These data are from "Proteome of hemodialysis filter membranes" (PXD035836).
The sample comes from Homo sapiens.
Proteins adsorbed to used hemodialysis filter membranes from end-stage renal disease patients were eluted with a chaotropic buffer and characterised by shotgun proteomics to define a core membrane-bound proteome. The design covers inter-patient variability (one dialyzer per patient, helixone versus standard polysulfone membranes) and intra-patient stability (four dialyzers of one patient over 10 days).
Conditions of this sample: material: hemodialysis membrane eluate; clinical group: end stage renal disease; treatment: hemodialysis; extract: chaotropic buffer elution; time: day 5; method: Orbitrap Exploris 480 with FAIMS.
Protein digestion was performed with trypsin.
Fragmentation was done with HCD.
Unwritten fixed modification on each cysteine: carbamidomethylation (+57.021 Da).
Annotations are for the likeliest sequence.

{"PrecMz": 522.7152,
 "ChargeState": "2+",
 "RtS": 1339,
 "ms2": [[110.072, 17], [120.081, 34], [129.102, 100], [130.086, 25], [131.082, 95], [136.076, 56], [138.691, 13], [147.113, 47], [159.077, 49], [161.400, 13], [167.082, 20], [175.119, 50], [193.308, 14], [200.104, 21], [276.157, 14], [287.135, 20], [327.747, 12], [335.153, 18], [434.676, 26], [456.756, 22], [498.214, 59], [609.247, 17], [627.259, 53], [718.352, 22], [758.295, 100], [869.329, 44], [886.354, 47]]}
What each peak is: 175.119 is y1 +R, 335.153 is y2 +C, 498.214 is y3 +Y, 627.259 is y4 +E, 758.295 is y5 +M, 886.354 is y6 +Q, 159.077 is b2 +SA, 287.135 is b3 +Q, 609.247 is y4-H2O, 869.329 is y6-NH3, 434.676 is y6-H2O++, 131.082 is a2, 200.104 is internal-AQ, 136.076 is imm(Y)
Best match: SAQMEYCR (0.99)
PTMs: only the fixed ones
Calculated mass: 1043.4165 Da
Precursor error: -0.6 ppm
Matched intensity: 65%
Bonds covered: 6 of 7
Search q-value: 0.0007
Protein: Fibrinogen beta chain (FGB, P02675)
Organism: Homo sapiens
Observed mass: 1043.416 Da
Order not shown by the fragments: S1-A2